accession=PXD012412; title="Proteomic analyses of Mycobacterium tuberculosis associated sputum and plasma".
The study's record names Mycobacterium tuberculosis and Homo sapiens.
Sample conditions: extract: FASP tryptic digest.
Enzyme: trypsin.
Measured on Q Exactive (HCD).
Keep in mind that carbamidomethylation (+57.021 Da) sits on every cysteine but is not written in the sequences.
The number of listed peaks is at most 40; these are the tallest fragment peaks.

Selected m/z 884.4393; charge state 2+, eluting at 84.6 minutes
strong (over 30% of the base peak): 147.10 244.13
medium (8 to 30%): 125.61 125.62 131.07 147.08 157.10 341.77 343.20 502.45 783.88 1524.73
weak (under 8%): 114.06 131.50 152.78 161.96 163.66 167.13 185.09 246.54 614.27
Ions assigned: no assignments
Candidate: no peptide assigned
Measured neutral mass: 1766.864 Da